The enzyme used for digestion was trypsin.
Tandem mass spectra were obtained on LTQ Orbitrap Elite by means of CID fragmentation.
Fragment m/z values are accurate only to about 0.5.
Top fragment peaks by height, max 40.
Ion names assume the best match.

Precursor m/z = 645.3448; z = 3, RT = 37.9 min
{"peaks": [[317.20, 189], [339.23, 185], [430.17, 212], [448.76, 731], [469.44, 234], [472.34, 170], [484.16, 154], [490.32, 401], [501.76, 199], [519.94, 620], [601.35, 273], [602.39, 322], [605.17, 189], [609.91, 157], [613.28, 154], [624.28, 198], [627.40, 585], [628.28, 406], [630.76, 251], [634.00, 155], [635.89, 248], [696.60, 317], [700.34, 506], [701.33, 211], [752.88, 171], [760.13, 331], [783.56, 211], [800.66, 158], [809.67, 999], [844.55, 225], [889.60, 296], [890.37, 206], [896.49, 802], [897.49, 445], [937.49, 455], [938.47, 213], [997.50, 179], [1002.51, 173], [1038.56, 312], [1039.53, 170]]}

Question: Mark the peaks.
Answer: y5 at 613.28 | y6 at 700.34 | y8 at 896.49 | y8++ at 448.76 | y9 at 997.50 | y12++ at 696.60 | y13++ at 752.88 | y14++ at 809.67 | y15++ at 889.60 | b2 at 317.20 | b3 at 430.17 | b7 at 937.49 | b7++ at 469.44 | b8 at 1038.56 | b8++ at 519.94 | y14-H2O++ at 800.66 | y6 isotope at 701.33 | y8 isotope at 897.49 | b7 isotope at 938.47 | b8 isotope at 1039.53

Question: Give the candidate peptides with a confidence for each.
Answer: {"[+57.0215]-VC[+57.0215]LLHEKTPVSEHVTK": "90%"}

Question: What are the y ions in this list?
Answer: y5, y6, y8, y9, y12, y13, y14 and y15.

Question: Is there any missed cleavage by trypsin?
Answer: Cleavage was missed after K7, for a total of 1.

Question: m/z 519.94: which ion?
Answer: At m/z 519.94: b8++, corresponding to the first 8 residues (VCLLHEKT), charge 2+.

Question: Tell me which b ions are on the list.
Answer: b2, b3, b7 and b8.